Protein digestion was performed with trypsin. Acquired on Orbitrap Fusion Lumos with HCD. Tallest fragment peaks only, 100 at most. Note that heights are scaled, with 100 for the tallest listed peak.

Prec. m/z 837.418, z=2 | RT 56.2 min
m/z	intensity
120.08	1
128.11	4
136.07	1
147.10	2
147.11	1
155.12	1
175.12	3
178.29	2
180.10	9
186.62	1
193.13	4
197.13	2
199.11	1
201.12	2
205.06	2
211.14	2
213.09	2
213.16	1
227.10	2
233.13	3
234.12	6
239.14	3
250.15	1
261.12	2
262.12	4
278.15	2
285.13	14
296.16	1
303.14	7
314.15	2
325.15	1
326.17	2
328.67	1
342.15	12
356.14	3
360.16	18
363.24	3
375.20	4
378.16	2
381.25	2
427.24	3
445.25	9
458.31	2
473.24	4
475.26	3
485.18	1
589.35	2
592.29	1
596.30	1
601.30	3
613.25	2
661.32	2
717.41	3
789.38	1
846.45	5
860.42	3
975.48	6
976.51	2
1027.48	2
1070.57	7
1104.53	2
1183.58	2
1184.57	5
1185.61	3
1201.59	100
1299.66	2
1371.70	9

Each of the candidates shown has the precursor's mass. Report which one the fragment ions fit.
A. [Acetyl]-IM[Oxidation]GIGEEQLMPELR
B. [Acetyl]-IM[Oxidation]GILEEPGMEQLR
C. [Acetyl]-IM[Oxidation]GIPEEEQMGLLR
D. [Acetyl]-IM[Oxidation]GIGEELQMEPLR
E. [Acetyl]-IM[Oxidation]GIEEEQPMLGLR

C fits best.

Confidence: strong
Annotation:
1201.59 → y10+
360.16 → b3+
285.13 → b2-H2O+
342.15 → b3-H2O+
1371.70 → y12+
445.25 → a4+
303.14 → b2+
975.48 → y8+
846.45 → y7+
1184.57 → y10-NH3+
128.11 → a1+
473.24 → b4+
601.30 → y10++
717.41 → y6+
175.12 → y1+
239.14 → b2-CH4SO+
356.14 → internal PEE
1104.53 → y9+
211.14 → internal IP
227.10 → internal PE
589.35 → y5+
1183.58 → y10-H2O+
613.25 → internal PEEEQ
458.31 → y4+
205.06 → internal M[Oxidation]G
485.18 → internal PEEE
296.16 → b3-CH4SO+
199.11 → internal PE-CO
592.29 → y10-H2O++